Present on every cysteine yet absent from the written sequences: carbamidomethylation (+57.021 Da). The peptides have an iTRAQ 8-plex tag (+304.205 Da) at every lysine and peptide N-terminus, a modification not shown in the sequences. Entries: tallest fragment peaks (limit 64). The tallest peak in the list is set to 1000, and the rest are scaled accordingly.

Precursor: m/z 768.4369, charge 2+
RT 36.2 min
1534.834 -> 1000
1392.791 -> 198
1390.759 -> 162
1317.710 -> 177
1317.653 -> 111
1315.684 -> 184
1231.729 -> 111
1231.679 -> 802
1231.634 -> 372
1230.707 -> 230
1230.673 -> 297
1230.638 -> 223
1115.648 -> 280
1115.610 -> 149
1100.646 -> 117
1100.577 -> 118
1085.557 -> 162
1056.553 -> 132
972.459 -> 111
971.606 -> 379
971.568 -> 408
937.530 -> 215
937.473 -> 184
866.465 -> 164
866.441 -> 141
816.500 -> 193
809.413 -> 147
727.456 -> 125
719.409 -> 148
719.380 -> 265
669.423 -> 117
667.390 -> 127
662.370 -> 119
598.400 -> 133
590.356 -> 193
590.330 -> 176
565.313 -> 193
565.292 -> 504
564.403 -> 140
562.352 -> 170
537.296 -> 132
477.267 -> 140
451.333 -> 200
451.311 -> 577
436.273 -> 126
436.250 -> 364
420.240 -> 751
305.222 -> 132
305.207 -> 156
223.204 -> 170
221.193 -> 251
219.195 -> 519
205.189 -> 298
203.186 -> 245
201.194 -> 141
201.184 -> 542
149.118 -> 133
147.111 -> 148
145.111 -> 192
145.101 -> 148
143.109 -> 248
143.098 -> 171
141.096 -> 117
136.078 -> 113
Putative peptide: MEPFYLK
Estimated confidence: 98%
Modified residues: only the fixed ones
Precursor error: -5.6 ppm
Explained intensity: 19%
Cleavages seen: 5 of 6
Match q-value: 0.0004
Species: Felis catus
Measured neutral mass: 1534.859 Da
Order not fixed by the main ion series: P3-F4
Peaks accounted for: 136.078 [immonium Y], 436.250 [b1], 451.311 [y1], 537.296 [a2], 564.403 [y2], 565.292 [b2], 727.456 [y3], 809.413 [b4], 971.606 [y5], 972.459 [b5], 1085.557 [b6], 1100.646 [y6]

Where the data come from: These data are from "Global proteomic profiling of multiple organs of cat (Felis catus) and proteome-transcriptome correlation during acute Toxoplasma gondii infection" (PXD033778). Taxon: Felis catus. The sample: time: 7 days post-infection. The protein sample was treated with trypsin for digestion. Instrument = TripleTOF 5600.